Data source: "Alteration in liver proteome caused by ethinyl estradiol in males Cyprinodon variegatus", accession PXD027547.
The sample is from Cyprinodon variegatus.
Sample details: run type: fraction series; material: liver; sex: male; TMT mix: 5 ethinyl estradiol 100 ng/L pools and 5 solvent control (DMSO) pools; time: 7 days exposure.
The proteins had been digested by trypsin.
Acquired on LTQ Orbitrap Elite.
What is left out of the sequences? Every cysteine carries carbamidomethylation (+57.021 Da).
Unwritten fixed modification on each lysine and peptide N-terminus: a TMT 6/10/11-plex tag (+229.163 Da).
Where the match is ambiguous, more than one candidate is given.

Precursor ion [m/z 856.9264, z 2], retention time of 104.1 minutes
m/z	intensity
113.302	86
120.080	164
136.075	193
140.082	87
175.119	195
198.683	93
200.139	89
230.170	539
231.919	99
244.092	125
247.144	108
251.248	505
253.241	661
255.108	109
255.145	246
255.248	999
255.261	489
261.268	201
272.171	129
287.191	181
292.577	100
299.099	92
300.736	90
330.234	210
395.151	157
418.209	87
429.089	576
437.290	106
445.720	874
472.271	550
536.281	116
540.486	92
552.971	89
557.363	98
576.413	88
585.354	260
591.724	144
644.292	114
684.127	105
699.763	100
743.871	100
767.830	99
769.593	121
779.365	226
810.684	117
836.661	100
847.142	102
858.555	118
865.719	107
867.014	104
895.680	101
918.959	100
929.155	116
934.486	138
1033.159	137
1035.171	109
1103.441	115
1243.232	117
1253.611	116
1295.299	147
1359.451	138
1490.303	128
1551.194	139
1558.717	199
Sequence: GANIFSDNETYPR
Match confidence: high, 99%
Mods: only the fixed ones | Error: +0.8 ppm | Share of listed intensity explained: 27% | Protein: Protein sel-1 homolog 1 (A0A3Q2DFV6) | Taxon: Cyprinodon variegatus | Order not fixed by the main ion series: A2-N3, F5-D7, N8-E9, T10-Y11
Ions assigned: 175.119 -> y1 +R, 272.171 -> y2 +P, 536.281 -> y4 +TY, 779.365 -> y6 +NE, 287.191 -> b1 +G, 472.271 -> b3 +AN, 585.354 -> b4 +I, 934.486 -> b7 +FSD, 255.145 -> y2-NH3, 418.209 -> y3-NH3, 330.234 -> a2, 557.363 -> a4, 120.080 -> imm. F, 136.075 -> imm. Y, 230.170 -> tag ion